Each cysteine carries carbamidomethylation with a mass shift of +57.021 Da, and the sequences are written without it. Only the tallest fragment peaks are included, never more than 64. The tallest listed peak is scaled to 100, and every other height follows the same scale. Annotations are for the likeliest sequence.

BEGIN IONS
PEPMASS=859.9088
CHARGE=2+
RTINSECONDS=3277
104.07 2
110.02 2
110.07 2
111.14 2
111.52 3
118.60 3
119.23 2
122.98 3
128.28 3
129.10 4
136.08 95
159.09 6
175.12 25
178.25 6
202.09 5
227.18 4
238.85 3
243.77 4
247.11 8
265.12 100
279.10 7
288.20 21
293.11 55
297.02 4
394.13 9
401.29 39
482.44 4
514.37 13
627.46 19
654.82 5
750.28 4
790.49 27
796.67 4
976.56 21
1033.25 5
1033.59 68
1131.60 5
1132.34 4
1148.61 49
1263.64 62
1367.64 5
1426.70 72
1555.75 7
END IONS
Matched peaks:
136.08	Y immonium
159.09	W immonium
175.12	y1
265.12	a2
279.10	int. YD
288.20	y2
293.11	b2
394.13	int. YDD
401.29	y3
514.37	y4
627.46	y5
790.49	y6
976.56	y7
1033.59	y8
1148.61	y9
1263.64	y10
1426.70	y11
1555.75	y12
Match: YEYDDGWM[+31.9898]LIILR (prob. 0.90)
Mods: dioxidation on M8
Mass error: +0.5 ppm
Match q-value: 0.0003

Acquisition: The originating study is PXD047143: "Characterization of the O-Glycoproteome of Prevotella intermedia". Biological source: Prevotella intermedia ATCC 25611 = DSM 20706. Sample conditions: strain: ATCC 25611. The protein sample was treated with trypsin for digestion. Recorded on Orbitrap Fusion Lumos.